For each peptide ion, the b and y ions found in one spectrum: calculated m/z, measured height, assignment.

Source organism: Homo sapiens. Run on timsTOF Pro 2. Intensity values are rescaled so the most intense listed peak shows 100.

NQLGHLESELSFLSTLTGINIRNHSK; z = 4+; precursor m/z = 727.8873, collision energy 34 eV
pk 234.145 55 y2, pk 504.741 46 b9^2, pk 519.794 35 y9^2, pk 550.273 10 b5, pk 561.283 41 b10^2, pk 570.318 48 y10^2
pk 604.799 40 b11^2, pk 626.860 47 y11^2, pk 641.348 32 y5, pk 663.357 36 b6, pk 677.383 54 y12^2, pk 720.900 100 y13^2
pk 777.442 39 y14^2, pk 778.391 47 b14^2, pk 792.400 21 b7, pk 850.976 34 y15^2, pk 868.475 34 y7, pk 894.492 35 y16^2
pk 951.034 49 y17^2, pk 964.492 40 b18^2, pk 1008.474 29 b9, pk 1021.034 26 b19^2, pk 1121.559 34 b10, pk 1123.592 24 y20^2
pk 1139.628 23 y10, pk 1208.591 26 b11, pk 1252.712 27 y11, pk 1355.659 16 b12

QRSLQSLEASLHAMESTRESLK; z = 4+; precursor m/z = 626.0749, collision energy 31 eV
pk 260.197 35 y2, pk 307.174 34 b5^2, pk 347.229 22 y3, pk 350.690 29 b6^2, pk 372.199 27 b3, pk 407.233 34 b7^2
pk 471.754 42 b8^2, pk 485.283 24 b4, pk 507.272 32 b9^2, pk 540.771 39 y9^2, pk 576.290 100 y10^2, pk 613.342 61 b5
pk 644.819 88 y11^2, pk 675.860 42 b12^2, pk 700.374 7 b6, pk 701.361 24 y12^2, pk 711.378 55 b13^2, pk 733.420 26 y6
pk 744.877 46 y13^2, pk 776.899 28 b14^2, pk 780.396 60 y14^2, pk 813.458 7 b7, pk 820.452 29 y7, pk 841.420 38 b15^2
pk 844.917 47 y15^2, pk 901.459 41 y16^2, pk 942.500 22 b8, pk 944.975 41 y17^2, pk 949.495 19 y8, pk 1065.547 15 y19^2
pk 1080.535 9 y9, pk 1151.573 20 y10, pk 1213.654 24 b11

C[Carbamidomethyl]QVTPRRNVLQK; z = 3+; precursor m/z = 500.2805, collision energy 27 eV
pk 289.096 25 b2, pk 379.238 21 y6^2, pk 388.165 17 b3, pk 489.213 21 b4, pk 505.815 17 y8^2, pk 556.293 21 b9^2
pk 556.338 34 y9^2, pk 601.367 19 y5, pk 605.873 100 y10^2, pk 612.835 19 b10^2, pk 669.902 53 y11^2, pk 676.864 27 b11^2
pk 757.468 20 y6, pk 1224.663 18 b10

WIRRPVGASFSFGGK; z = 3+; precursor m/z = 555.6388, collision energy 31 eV
pk 261.156 35 y3, pk 300.171 13 b2, pk 306.690 40 b4^2, pk 408.224 30 y4, pk 433.261 44 b7^2, pk 495.256 15 y5
pk 527.272 19 y11^2, pk 585.830 6 b10^2, pk 612.373 22 b4, pk 629.346 100 b11^2, pk 642.325 20 y6, pk 702.880 56 b12^2
pk 729.357 27 y7, pk 731.391 38 b13^2, pk 739.915 26 y14^2, pk 759.902 35 b14^2, pk 800.394 25 y8, pk 857.415 24 y9
pk 1053.536 14 y11

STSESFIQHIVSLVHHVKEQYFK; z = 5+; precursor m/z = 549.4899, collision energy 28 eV
pk 539.788 76 y8^2, pk 608.317 62 y9^2, pk 714.393 75 y11^2, pk 757.909 45 y12^2, pk 807.444 100 y13^2, pk 941.509 40 y7
pk 996.544 58 y16^2, pk 1078.568 56 y8

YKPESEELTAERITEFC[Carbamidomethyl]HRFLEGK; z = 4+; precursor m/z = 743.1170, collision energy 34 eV
pk 292.166 100 b2, pk 333.177 32 y3, pk 768.885 20 y12^2, pk 846.936 11 y13^2, pk 863.378 29 b7, pk 946.975 40 y15^2
pk 1054.041 33 y17^2, pk 1118.563 31 y18^2, pk 1226.600 31 y20^2, pk 1291.121 41 y21^2

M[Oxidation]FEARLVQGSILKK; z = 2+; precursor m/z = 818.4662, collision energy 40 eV
pk 275.208 100 y2, pk 388.292 28 y3, pk 501.376 72 y4, pk 588.408 71 y5, pk 645.429 64 y6, pk 773.488 84 y7
pk 863.444 66 b7, pk 991.503 62 b8, pk 1135.556 67 b10, pk 1212.779 57 y11, pk 1248.641 61 b11, pk 1361.725 82 b12

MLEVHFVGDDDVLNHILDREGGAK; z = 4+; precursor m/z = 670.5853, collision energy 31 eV
pk 245.132 50 b2, pk 374.174 53 b3, pk 428.723 48 b7^2, pk 473.243 46 b4, pk 479.769 64 y9^2, pk 514.747 35 b9^2
pk 548.299 52 y10^2, pk 605.320 37 y11^2, pk 610.302 61 b5, pk 617.337 35 y6, pk 629.774 34 b11^2, pk 661.862 90 y12^2
pk 711.397 40 y13^2, pk 732.363 31 y7, pk 757.370 28 b6, pk 768.910 36 y14^2, pk 826.424 39 y15^2, pk 845.448 42 y8
pk 856.439 32 b7, pk 861.401 26 b15^2, pk 883.937 36 y16^2, pk 912.448 71 y17^2, pk 913.460 79 b8, pk 958.532 45 y9
pk 961.982 100 y18^2, pk 1028.487 18 b9, pk 1035.516 50 y19^2, pk 1104.046 28 y20^2, pk 1209.633 38 y11, pk 1258.541 23 b11
pk 1357.609 40 b12

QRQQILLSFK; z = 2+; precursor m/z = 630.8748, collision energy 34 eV
pk 294.181 50 y2, pk 381.213 39 y3, pk 413.226 27 b3, pk 494.297 23 y4, pk 541.284 33 b4, pk 607.381 42 y5
pk 654.368 91 b5, pk 767.452 100 b6, pk 880.536 71 b7, pk 967.568 43 b8, pk 976.583 52 y8, pk 1114.637 49 b9

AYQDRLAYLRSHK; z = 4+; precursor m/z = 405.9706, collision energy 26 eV
pk 284.172 100 y2, pk 371.204 78 y3, pk 374.193 25 b6^2, pk 437.748 79 y7^2, pk 494.290 82 y8^2, pk 527.305 50 y4
pk 572.341 65 y9^2, pk 625.836 76 b10^2, pk 629.854 71 y10^2, pk 640.389 56 y5, pk 693.884 87 y11^2, pk 747.378 87 b6
pk 803.452 70 y6, pk 874.489 74 y7, pk 987.573 34 y8

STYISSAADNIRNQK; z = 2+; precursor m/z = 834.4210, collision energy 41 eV
pk 352.150 55 b3, pk 389.214 40 y3, pk 545.315 64 y4, pk 552.266 44 b5, pk 772.442 36 y6, pk 887.469 75 y7
pk 896.400 55 b9, pk 958.506 57 y8, pk 1029.544 88 y9, pk 1116.576 43 y10, pk 1123.527 54 b11, pk 1203.608 100 y11
pk 1279.628 25 b12, pk 1393.671 37 b13

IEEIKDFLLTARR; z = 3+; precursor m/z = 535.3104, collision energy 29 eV
pk 243.134 33 b2, pk 308.698 27 y5^2, pk 365.240 31 y6^2, pk 372.177 26 b3, pk 402.257 20 y3, pk 438.229 40 b7^2
pk 438.774 27 y7^2, pk 485.261 16 b4, pk 496.288 25 y8^2, pk 503.305 15 y4, pk 560.335 64 y9^2, pk 613.356 21 b5
pk 616.389 13 y5, pk 616.877 50 y10^2, pk 681.399 100 y11^2, pk 728.383 13 b6, pk 729.473 22 y6, pk 745.920 62 y12^2
pk 875.451 10 b7, pk 876.541 15 y7, pk 1101.619 6 b9, pk 1119.663 8 y9

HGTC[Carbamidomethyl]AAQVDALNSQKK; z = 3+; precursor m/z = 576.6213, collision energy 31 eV
pk 296.135 41 b3, pk 299.624 52 b6^2, pk 394.735 59 y7^2, pk 403.266 41 y3, pk 452.248 61 y8^2, pk 456.166 10 b4
pk 470.701 24 b9^2, pk 490.298 39 y4, pk 501.783 58 y9^2, pk 527.203 100 b5, pk 598.240 50 b6, pk 601.330 37 y11^2
pk 604.341 42 y5, pk 619.783 46 b12^2, pk 716.864 43 y13^2, pk 717.425 53 y6, pk 726.299 84 b7, pk 727.328 21 b14^2
pk 788.462 47 y7, pk 795.899 25 y15^2, pk 825.367 37 b8, pk 903.489 34 y8, pk 940.394 23 b9, pk 1002.558 44 y9
pk 1011.431 35 b10, pk 1124.515 25 b11, pk 1130.616 23 y10, pk 1272.691 27 y12